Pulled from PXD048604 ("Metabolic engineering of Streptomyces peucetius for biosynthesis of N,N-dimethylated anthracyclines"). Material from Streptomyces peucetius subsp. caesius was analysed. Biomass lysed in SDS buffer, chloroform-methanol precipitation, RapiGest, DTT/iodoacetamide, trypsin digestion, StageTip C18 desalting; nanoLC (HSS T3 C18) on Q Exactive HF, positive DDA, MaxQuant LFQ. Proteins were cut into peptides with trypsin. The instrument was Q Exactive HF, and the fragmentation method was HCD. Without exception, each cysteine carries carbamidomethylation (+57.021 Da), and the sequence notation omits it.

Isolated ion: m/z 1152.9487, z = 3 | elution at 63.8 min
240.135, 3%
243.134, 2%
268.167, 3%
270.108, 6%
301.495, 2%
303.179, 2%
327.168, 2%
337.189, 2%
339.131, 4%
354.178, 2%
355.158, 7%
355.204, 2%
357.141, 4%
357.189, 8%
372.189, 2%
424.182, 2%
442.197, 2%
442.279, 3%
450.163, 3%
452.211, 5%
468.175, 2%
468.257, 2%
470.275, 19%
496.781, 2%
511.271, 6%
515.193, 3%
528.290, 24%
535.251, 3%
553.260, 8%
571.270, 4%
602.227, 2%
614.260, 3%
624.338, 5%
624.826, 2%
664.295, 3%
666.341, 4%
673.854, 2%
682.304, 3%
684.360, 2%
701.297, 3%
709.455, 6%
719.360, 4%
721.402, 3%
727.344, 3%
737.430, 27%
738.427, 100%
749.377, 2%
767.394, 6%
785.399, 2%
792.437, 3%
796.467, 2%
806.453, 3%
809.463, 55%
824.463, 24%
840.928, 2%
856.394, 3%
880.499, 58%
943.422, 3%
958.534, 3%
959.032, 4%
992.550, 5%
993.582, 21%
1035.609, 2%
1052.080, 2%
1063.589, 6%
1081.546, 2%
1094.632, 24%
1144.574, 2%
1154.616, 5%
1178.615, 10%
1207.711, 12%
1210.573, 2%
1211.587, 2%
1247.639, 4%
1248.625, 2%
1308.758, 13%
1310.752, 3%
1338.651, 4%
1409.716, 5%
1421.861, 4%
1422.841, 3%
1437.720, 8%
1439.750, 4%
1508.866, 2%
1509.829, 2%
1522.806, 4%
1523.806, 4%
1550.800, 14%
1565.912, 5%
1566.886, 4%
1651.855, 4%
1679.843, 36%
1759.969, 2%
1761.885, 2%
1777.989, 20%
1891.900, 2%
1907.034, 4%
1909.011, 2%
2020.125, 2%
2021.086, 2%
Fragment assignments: y3 +GAR = 303.179, y5 +PQ = 528.290, y7 +PL = 738.427, y8 +A = 809.463, y9 +A = 880.499, y10 +L = 993.582, y11 +T = 1094.632, y12 +L = 1207.711, y13 +T = 1308.758, y14 +L = 1421.861, y15 +S = 1508.866, y16 +G = 1565.912, y18 +PD = 1777.989, y20 +VE(me) = 2020.125, y31 2+ = 1550.800, b3 +RAE = 357.189, b4 +L = 470.275, b6 +PG = 624.338, b7 +I = 737.430, b8 +S = 824.463, b10 +PA = 992.550, b10 2+ = 496.781, b11 +A = 1063.589, b12 +D = 1178.615, b13 +C = 1338.651, b14 +V = 1437.720, b14 2+ = 719.360, b16 +VE(me) = 1679.843, b18 +PD = 1891.900, y5-NH3 = 511.271, y7-NH3 = 721.402, y8-NH3 = 792.437, y18-H2O = 1759.969, b8-H2O = 806.453, a4 = 442.279, a8 = 796.467, a14 = 1409.716, a16 = 1651.855, internal PAA = 240.135, internal EL = 243.134, internal LPG = 268.167, internal PDG = 270.108, internal SPAA = 327.168, internal PQGA = 354.178, internal PDGS = 357.141, internal PAADC = 515.193, internal PDGSLT = 571.270, internal PAADCV = 614.260
Match: RAELPGISPAADCVVE(me)PDGSLTLTLAAPLPQGAR, probability 35%